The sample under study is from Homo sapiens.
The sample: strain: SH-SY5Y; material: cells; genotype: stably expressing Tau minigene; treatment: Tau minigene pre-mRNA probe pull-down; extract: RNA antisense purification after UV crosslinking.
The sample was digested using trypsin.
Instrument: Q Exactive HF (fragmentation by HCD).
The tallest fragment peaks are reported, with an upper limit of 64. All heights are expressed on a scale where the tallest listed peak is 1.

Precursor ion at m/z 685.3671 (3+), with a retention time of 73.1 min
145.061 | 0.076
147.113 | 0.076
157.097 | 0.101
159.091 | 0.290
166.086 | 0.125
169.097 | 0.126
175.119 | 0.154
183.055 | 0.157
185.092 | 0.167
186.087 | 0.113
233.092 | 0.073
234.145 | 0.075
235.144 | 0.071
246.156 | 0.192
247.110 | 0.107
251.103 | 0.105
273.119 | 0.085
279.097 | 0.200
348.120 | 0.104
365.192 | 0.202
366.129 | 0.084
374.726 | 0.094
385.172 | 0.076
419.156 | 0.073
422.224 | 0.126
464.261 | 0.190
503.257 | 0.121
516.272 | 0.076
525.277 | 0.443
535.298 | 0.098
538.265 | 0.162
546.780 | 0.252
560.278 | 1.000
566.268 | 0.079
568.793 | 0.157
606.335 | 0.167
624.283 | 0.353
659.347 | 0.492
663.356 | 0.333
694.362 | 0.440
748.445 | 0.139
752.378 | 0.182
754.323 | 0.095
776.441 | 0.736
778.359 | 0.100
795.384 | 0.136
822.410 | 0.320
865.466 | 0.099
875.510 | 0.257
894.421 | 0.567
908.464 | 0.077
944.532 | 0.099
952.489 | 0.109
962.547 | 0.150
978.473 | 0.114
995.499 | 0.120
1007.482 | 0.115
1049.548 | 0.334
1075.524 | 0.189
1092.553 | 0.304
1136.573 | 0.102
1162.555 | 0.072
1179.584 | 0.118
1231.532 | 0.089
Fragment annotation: 147.113 = y1, 234.145 = y2, 365.192 = b3, 422.224 = y4, 464.261 = b4, 535.298 = b5, 538.265 = y10-17^2, 546.780 = y10^2, 606.335 = b6, 624.283 = y6, 663.356 = b7, 748.445 = a8, 776.441 = b8, 778.359 = y7-17, 795.384 = y7, 875.510 = b9, 908.464 = y8, 944.532 = b10-18, 962.547 = b10, 978.473 = y9-17, 995.499 = y9, 1075.524 = y10-17, 1092.553 = y10, 1162.555 = y11-17, 1179.584 = y11
Hits:
* LNHVAAGLVSPSLK[Carbamyl]SDTSSK (strong)
Modified residues: carbamylation on K14
Elemental formula: C87H148N26O31
Theoretical neutral mass: 2053.0804 Da
Source protein: Serine/arginine-rich splicing factor 11 (SRSF11, Q05519)
Position in protein: 198-217
Species: Homo sapiens
Observed mass: 2053.079 Da
Residues the ladder does not order: L1-H3, S15-D16, T17-S18